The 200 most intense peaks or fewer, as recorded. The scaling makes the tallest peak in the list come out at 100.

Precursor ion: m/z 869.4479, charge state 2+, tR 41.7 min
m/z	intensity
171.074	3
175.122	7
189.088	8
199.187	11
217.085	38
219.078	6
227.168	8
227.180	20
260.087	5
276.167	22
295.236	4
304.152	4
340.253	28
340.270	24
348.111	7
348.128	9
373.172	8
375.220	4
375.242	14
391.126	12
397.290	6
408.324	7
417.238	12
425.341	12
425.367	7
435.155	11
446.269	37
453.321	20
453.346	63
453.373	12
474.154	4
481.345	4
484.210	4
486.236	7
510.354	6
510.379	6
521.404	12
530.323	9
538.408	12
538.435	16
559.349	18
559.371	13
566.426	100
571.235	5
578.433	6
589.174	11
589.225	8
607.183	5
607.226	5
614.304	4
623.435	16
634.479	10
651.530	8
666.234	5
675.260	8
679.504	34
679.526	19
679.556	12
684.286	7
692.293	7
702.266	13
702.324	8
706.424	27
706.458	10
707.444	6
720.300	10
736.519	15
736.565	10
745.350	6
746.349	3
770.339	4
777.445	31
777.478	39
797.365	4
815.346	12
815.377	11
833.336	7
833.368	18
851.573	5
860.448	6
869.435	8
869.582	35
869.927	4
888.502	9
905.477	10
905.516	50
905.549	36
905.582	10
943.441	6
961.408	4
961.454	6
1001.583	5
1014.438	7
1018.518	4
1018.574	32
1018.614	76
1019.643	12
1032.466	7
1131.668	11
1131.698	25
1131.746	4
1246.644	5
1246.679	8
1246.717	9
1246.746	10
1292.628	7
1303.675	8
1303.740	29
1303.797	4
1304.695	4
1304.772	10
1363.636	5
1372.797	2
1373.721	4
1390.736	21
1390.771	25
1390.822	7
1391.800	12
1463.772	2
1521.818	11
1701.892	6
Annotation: 175.122 [y1+]; 276.167 [y2+]; 375.242 [y3+]; 446.269 [y4+]; 559.349 [y5+]; 706.424 [y6+]; 777.478 [y7+]; 905.516 [y8+]; 1018.614 [y9+]; 1131.698 [y10+]; 1246.717 [y11+]; 1303.740 [y12+]; 1390.771 [y13+]; 1521.818 [y14+]; 217.085 [b2+]; 348.128 [b3+]; 435.155 [b4+]; 607.183 [b6+]; 720.300 [b7+]; 833.368 [b8+]; 961.454 [b9+]; 1032.466 [b10+]; 1292.628 [b12+]; 1363.636 [b13+]; 888.502 [y8-NH3+]; 1001.583 [y9-NH3+]; 1372.797 [y13-H2O+]; 1373.721 [y13-NH3+]; 474.154 [b5-H2O+]; 589.174 [b6-H2O+]; 702.266 [b7-H2O+]; 815.346 [b8-H2O+]; 943.441 [b9-H2O+]; 1014.438 [b10-H2O+]; 189.088 [a2+]; 692.293 [a7+]; 860.448 [parent-H2O++]; 869.435 [parent++]; 260.087 [int(SGD)]; 373.172 [int(SGDL)]; 391.126 [int(MSGD)]; 869.927 [parent++ isotope]
Rank 1: SEMSGDLLQAFLAVTR - 0.99
Elemental formula: C75H124N20O25S
Intensity explained: 40%
Precursor neutral mass: 1736.881 Da
Order taken from the database: S1-E2

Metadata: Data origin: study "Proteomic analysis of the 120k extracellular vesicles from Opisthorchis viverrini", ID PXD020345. The sample derives from Opisthorchis viverrini. Conditions of this sample: material: 120k extracellular vesicles from adult worm excretory/secretory products; medium: RPMI 1640 with 1% glucose; extract: intravesicular cargo proteins (sonication release); fraction: gel slice 3. Protease used: trypsin. Mass spectrometer: TripleTOF 6600.